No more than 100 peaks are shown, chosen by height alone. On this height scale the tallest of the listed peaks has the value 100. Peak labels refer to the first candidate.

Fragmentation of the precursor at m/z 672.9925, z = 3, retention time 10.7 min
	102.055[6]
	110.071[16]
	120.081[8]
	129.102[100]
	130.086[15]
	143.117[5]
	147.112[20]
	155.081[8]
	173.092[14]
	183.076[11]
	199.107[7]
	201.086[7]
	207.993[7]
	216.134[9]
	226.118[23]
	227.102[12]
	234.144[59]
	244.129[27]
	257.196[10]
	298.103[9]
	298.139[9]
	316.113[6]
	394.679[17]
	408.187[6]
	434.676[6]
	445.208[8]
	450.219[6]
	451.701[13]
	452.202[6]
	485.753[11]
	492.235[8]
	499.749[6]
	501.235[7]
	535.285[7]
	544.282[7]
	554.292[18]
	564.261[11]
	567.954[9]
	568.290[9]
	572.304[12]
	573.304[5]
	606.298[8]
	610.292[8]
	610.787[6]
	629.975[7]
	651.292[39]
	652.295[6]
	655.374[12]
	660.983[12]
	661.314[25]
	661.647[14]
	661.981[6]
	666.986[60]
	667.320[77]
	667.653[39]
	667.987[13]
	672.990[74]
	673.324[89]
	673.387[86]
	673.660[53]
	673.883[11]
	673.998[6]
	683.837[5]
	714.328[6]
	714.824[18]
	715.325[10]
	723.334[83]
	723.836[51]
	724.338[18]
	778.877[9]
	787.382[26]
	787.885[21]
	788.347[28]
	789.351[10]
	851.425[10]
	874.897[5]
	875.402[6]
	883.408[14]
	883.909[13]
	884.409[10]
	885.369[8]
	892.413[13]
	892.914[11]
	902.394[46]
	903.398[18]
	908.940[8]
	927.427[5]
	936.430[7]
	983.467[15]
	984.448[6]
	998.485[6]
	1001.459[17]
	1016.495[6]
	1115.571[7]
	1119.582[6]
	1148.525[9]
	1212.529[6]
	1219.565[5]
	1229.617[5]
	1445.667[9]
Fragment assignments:
102.055  a1
110.071  immonium H
120.081  immonium F
129.102  y1-H2O
130.086  y1-NH3
147.112  y1
173.092  a2
183.076  b2-H2O
199.107  PE-CO internal
201.086  b2
216.134  y2-H2O
227.102  PE internal
234.144  y2
244.129  DK internal
257.196  KK internal
298.103  b3-H2O
298.139  PEA internal
316.113  b3
394.679  y7++
445.208  PEAF internal
450.219  y4
451.701  y8++
452.202  y8++ isotope
499.749  b9-H2O++
501.235  y9++
554.292  b5-H2O
564.261  y5
567.954  y15+++
568.290  y15+++ isotope
572.304  b5
573.304  b5 isotope
606.298  y16+++
610.292  y11++
629.975  y17+++
651.292  y6
652.295  y6 isotope
666.986  precursor-H2O+++
667.320  precursor-H2O+++ isotope
667.653  precursor-H2O+++ 2nd isotope
667.987  precursor-H2O+++ 3rd isotope
672.990  precursor+++
673.324  precursor+++ isotope
673.660  precursor+++ 2nd isotope
673.998  precursor+++ 3rd isotope
683.837  b12++
714.328  y13-H2O++
714.824  y13-NH3++
715.325  y13-NH3++ isotope
723.334  y13++
723.836  y13++ isotope
724.338  y13++ 2nd isotope
787.382  y14++
787.885  y14++ isotope
788.347  y7
789.351  y7 isotope
851.425  y15++
883.408  b16-H2O++
883.909  b16-H2O++ isotope
884.409  b16-H2O++ 2nd isotope
885.369  y8-NH3
892.413  b16++
892.914  b16++ isotope
902.394  y8
903.398  y8 isotope
908.940  y16++
998.485  b9-H2O
1001.459  y9
1016.495  b9
1115.571  b10
1148.525  y10
1219.565  y11
1229.617  b11
1445.667  y13
Top candidate: EADKKPEAFVNHSNSESK
Match confidence: very strong
Other possibilities: none found
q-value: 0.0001 | Protein match: Protein phosphatase 1 regulatory subunit 12B (PPP1R12B, O60237) | Protein positions: 379-396 | Protein's organism: Homo sapiens | Observed mass: 2015.956 Da

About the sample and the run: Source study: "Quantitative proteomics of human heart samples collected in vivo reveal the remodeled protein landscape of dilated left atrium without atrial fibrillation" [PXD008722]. The specimen is from Homo sapiens. Experimental condition: material: right atrium biopsy; clinical group: mitral valve regurgitation; fraction: 2. The proteins were cleaved with trypsin. Tandem mass spectra were obtained on Q Exactive by means of HCD fragmentation.